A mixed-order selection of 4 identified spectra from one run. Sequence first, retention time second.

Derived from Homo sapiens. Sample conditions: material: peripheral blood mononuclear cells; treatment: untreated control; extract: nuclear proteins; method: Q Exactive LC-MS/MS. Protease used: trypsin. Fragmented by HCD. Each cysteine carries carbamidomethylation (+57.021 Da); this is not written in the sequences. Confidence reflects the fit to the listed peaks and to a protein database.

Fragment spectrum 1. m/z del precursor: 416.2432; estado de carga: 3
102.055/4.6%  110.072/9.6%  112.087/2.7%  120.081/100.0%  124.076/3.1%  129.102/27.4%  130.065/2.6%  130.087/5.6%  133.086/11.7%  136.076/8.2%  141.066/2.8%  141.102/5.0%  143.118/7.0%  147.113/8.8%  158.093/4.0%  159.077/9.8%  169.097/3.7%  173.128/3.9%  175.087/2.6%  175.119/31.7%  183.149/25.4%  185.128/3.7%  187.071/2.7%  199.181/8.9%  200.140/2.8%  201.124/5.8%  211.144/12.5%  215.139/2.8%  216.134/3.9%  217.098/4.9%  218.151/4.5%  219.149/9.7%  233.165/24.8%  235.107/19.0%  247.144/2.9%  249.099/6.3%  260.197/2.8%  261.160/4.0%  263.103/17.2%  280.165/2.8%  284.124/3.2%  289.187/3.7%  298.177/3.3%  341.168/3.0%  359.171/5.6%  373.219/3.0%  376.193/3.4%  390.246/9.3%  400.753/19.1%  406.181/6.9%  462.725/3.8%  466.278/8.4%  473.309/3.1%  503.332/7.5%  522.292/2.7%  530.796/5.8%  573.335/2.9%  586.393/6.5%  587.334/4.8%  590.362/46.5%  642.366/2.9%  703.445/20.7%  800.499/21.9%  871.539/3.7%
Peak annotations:
y1 +R	175.119
y3 +SK	390.246
y4 +I	503.332
y5 +S	590.362
y6 +L	703.445
y7 +P	800.499
y7^2	400.753
y8 +A	871.539
b2 +LF	261.160
y1-NH3	158.093
y3-NH3	373.219
y5-NH3	573.335
a2	233.165
internal AP-CO	141.102
internal DA-CO	159.077
internal AP	169.097
internal LS-CO	173.128
internal PL-CO	183.149
internal DA	187.071
internal LS	201.124
internal PL	211.144
internal SK	216.134
internal FD-CO	235.107
internal FD	263.103
internal PLS-H2O	280.165
internal DAP	284.124
internal PLS	298.177
R-NH3 immonium	112.087
F immonium	120.081
Ranked matches:
- LFDAPLSISKR (high)
Recorded at 73.7 min

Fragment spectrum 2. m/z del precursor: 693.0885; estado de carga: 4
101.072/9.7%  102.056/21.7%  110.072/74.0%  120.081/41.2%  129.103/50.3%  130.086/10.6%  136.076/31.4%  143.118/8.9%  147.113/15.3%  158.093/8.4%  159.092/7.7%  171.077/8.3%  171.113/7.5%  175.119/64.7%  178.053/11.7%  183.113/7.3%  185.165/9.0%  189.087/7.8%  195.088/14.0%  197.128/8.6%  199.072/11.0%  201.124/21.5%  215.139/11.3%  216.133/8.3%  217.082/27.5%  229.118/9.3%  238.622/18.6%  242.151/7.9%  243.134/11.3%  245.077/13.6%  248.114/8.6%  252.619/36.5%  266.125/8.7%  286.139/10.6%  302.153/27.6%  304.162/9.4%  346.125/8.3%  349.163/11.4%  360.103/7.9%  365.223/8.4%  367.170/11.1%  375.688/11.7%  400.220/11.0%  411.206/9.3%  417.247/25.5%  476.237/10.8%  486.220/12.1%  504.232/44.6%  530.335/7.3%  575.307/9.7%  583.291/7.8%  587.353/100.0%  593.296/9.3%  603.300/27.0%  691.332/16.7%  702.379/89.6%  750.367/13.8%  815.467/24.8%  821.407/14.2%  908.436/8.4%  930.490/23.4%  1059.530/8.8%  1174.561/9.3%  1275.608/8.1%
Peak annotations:
y1 +R	175.119
y2 +E	304.162
y3 +L	417.247
y4 +I	530.335
y5 +G	587.353
y6 +D	702.379
y7 +I	815.467
y8 +D	930.490
y9 +E	1059.530
y10 +D	1174.561
y11 +T	1275.608
b2 +HG	195.088
b3 +A	266.125
b4 +T	367.170
b5 +H	504.232
b5^2	252.619
b6 +V	603.300
b6^2	302.153
b7 +F	750.367
b7^2	375.688
b8 +A	821.407
b8^2	411.206
b9 +S	908.436
b11^2 +KE	583.291
b13^2 +SE	691.332
y1-NH3	158.093
y3-NH3	400.220
b3-H2O	248.114
b4-H2O	349.163
b5-H2O	486.220
a5	476.237
a6	575.307
internal GI-CO	143.118
internal GI	171.113
internal ES-CO	189.087
internal IT-H2O	197.128
internal ES-H2O	199.072
internal DI-CO	201.124
internal IT	215.139
internal SK	216.133
internal ES	217.082
internal DI	229.118
internal EI	243.134
internal DE	245.077
internal IDG	286.139
internal ESE	346.125
internal DED	360.103
E immonium	102.056
H immonium	110.072
F immonium	120.081
Ranked matches:
- HGATHVFASKESEITDEDIDGILER (high)
Recorded at 99.5 min

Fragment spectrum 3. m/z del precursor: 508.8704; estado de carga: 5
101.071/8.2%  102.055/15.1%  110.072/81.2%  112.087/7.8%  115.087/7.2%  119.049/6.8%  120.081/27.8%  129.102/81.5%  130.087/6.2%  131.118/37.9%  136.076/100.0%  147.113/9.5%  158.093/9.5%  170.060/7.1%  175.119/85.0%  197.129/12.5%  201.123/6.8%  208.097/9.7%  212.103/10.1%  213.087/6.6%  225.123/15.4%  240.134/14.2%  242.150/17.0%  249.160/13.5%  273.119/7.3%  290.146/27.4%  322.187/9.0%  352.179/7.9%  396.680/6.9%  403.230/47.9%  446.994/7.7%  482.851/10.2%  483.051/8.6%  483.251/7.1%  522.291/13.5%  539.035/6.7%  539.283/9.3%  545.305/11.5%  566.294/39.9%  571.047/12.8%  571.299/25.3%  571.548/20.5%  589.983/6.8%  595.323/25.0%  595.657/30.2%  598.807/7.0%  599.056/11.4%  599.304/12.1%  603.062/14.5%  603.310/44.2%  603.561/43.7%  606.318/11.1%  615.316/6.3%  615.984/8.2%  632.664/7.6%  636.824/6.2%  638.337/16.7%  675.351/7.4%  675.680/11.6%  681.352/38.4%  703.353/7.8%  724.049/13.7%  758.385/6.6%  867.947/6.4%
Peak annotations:
y1 +R	175.119
y2 +D	290.146
y3 +I	403.230
y4 +Y	566.294
y5 +H	703.353
y5^2	352.179
y8^2 +RLA	522.291
y10^2 +ND	636.824
y14^3	595.323
y15^3 +E	638.337
y16^3 +E	681.352
y17^3 +K	724.049
b2 +LQ	242.150
y1-NH3	158.093
y2-NH3	273.119
b2-NH3	225.123
internal LAH	322.187
Q immonium	101.071
E immonium	102.055
H immonium	110.072
R-NH3 immonium	112.087
Y immonium	136.076
y14^3 13C	595.657
Ranked matches:
- LQEKEELRELNDRLAHYIDR (high)
Recorded at 113.3 min

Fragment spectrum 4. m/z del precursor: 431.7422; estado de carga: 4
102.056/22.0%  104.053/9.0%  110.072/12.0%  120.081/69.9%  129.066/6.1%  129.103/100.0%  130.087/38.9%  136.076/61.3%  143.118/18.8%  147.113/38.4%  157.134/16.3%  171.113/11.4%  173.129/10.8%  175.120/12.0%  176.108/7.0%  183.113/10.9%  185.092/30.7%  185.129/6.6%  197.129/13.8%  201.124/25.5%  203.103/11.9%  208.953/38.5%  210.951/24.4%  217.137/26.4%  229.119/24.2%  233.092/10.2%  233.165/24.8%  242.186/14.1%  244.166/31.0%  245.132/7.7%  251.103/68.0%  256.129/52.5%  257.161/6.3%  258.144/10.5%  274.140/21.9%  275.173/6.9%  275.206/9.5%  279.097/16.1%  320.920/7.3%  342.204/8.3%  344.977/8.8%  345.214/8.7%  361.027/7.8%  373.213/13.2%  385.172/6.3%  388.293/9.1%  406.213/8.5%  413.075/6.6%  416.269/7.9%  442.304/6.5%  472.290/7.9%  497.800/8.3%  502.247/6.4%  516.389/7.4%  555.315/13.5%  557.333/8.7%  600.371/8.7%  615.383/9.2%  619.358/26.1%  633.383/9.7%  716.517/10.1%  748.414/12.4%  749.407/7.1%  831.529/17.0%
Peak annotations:
y1 +K	147.113
y2 +K	275.206
y3 +L	388.293
y4 +K	516.389
y7 +DSL	831.529
y7^2	416.269
y8^2 +Y	497.800
y9^2 +D	555.315
b2 +TT	203.103
b3 +A	274.140
b4 +V	373.213
b5 +E	502.247
y1-H2O	129.103
y1-NH3	130.087
b2-H2O	185.092
b3-H2O	256.129
a4	345.214
internal VEI	342.204
internal SLKL	442.304
E immonium	102.056
Y immonium	136.076
Ranked matches:
- TTAVEIDYDSLKLKK (high)
Recorded at 69.0 min